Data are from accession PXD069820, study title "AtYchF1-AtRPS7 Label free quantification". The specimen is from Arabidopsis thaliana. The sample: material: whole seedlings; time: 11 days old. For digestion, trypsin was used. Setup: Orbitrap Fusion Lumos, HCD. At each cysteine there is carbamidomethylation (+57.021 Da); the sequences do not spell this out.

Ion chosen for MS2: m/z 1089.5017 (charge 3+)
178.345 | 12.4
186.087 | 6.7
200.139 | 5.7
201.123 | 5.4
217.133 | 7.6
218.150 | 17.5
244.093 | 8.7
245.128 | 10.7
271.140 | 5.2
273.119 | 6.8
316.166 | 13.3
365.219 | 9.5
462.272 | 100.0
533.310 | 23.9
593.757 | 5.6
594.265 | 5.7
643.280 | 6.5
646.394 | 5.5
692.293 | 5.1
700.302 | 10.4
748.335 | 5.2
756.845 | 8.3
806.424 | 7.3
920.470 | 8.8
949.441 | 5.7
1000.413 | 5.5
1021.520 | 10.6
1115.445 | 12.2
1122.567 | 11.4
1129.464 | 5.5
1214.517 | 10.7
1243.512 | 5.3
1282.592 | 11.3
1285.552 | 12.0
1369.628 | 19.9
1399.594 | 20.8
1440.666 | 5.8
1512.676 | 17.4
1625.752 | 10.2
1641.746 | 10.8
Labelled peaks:
y2 218.150
y3 365.219
y4 462.272
y5 533.310
y6 646.394
y7 806.424
y8 920.470
y9 1021.520
y10 1122.567
y11 1282.592
y12 1369.628
y13 1440.666
y15 1641.746
b3 271.140
b6 643.280
b9 1000.413
b10 1115.445
b11 1214.517
b12 1285.552
b13 1399.594
b13++ 700.302
b14 1512.676
b14++ 756.845
b15 1625.752
b18++ 949.441
y2-H2O 200.139
y2-NH3 201.123
b14-NH3++ 748.335
internal AN 186.087
internal PF-CO 217.133
internal NE 244.093
internal PF 245.128
internal SNA 273.119
internal APF 316.166
Likeliest peptide: GVNEQDYGHDVANIISNASCTTNCLAPFAK
Conf.: 99%
PTMs: only the fixed ones
Elemental formula: C137H212N40O49S2
Theoretical neutral mass: 3265.4768 Da
Matched intensity: 92%
Backbone bonds with an ion: 21 of 29
Neutral mass: 3265.483 Da